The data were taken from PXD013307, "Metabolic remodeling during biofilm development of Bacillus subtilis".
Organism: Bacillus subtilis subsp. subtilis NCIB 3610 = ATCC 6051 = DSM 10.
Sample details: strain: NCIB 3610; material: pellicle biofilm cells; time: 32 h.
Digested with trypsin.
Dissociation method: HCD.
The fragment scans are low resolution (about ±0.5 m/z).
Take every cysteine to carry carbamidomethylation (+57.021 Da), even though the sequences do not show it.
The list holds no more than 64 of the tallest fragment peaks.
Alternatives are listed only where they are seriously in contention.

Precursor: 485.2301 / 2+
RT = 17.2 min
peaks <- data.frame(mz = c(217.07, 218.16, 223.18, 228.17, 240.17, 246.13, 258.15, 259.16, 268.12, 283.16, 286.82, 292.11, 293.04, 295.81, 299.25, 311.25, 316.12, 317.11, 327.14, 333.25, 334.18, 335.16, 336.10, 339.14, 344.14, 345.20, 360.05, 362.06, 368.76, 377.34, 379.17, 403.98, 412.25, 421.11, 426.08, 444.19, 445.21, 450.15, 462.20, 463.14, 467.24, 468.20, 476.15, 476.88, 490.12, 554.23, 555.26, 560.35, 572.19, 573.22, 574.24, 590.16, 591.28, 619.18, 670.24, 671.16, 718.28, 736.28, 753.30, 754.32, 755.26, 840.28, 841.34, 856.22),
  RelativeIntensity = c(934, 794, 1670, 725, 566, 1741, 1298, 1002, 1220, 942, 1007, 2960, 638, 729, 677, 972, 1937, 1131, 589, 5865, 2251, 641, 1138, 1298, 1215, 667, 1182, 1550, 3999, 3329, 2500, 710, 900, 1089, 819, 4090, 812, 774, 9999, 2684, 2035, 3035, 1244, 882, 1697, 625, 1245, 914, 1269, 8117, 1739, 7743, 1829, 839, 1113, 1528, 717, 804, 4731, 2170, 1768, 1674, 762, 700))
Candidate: ESYQESVK - 0.99
Elemental formula: C41H64N10O17
Calculated mass: 968.4451 Da
Precursor mass error: +0.6 ppm
Explained intensity: 53%
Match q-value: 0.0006
Source protein: Stage IV sporulation protein A (spoIVA, P35149)
Neutral mass: 968.446 Da
Fragment assignments: 462.20: y4, 573.22: y5-NH3, 590.16: y5, 333.25: y3, 753.30: y6, 377.34: y6²⁺, 463.14: y4 M+1, 754.32: y6 M+1, 316.12: y3-NH3, 591.28: y5 M+1, 246.13: y2, 574.24: y5-NH3 M+1, 490.12: b4-H2O, 840.28: y7, 362.06: b3-H2O, 476.15: precursor-H2O²⁺, 217.07: b2, 619.18: b5-H2O, 736.28: y6-NH3, 841.34: y7 M+1, 295.81: y5²⁺, 228.17: y2-H2O